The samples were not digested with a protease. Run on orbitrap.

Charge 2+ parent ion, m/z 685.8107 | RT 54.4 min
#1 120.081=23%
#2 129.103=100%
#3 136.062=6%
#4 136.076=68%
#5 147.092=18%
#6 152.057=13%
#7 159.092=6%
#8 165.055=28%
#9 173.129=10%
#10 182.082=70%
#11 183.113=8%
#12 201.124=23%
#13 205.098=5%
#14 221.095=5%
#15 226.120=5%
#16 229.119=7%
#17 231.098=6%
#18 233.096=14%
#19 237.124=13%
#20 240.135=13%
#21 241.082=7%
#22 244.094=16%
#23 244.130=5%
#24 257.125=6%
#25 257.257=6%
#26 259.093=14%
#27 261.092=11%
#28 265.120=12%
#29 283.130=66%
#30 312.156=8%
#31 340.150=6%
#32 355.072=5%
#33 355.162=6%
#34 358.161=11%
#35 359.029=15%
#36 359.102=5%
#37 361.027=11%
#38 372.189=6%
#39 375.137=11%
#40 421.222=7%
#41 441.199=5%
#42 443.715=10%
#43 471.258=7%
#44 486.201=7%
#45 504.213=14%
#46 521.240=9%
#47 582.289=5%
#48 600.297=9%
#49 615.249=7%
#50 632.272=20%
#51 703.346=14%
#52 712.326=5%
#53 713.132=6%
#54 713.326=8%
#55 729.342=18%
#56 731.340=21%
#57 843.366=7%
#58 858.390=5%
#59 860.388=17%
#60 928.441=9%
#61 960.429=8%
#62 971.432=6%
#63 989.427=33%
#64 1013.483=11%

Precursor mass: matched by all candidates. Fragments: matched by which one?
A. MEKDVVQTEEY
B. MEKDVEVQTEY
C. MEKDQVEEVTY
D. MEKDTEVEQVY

C fits best. b and y ion matches: 3 for A, 3 for B, 8 for C and 3 for D.

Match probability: 99%
Assigned peaks: 182.082 -> y1, 136.076 -> imm. Y, 283.130 -> y2, 989.427 -> b8, 201.124 -> internal VT, 731.340 -> b6, 632.272 -> b5, 860.388 -> b7, 244.094 -> internal DQ, 259.093 -> internal EE, 504.213 -> b4, 233.096 -> a2, 703.346 -> a6, 265.120 -> y2-H2O, 358.161 -> internal VEE, 261.092 -> b2, 173.129 -> internal VT-CO, 183.113 -> internal VT-H2O, 713.326 -> b6-H2O, 843.366 -> b7-NH3, 229.119 -> internal VE, 486.201 -> b4-H2O, 241.082 -> internal EE-H2O, 471.258 -> internal KDQV, 615.249 -> b5-NH3, 340.150 -> internal VEE-H2O, 231.098 -> internal EE-CO, 372.189 -> internal KDQ, 244.130 -> internal KD